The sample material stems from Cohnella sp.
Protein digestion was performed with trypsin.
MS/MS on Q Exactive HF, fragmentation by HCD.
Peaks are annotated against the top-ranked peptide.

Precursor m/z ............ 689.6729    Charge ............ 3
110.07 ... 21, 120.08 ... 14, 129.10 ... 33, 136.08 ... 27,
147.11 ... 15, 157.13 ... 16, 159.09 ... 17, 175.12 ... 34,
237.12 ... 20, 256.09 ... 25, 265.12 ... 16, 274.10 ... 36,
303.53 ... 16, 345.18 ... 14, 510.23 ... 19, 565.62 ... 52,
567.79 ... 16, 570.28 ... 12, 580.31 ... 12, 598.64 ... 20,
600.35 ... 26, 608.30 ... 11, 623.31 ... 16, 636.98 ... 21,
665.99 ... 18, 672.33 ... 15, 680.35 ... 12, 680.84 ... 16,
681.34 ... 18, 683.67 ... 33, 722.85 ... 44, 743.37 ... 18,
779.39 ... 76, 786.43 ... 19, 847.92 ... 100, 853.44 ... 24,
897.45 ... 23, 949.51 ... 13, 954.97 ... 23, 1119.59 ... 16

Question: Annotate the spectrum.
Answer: 175.12 (y(1) +R); 580.31 (y(4) +EIY); 743.37 (y(5) +Y); 722.85 (y(10)++); 779.39 (y(11)++ +L); 847.92 (y(12)++ +H); 897.45 (y(13)++ +V); 598.64 (y(13)+++); 954.97 (y(14)++ +D); 636.98 (y(14)+++); 665.99 (y(15)+++ +S); 274.10 (b(3) +ASD); 510.23 (b(5) +VH); 623.31 (b(6) +L); 256.09 (b(3)-H2O); 683.67 (precursor-H2O+++); 110.07 (Imm-H); 136.08 (Imm-Y); 159.09 (Imm-W)

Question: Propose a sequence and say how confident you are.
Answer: ASDVHLTREEWYEIYR
Reliability: very strong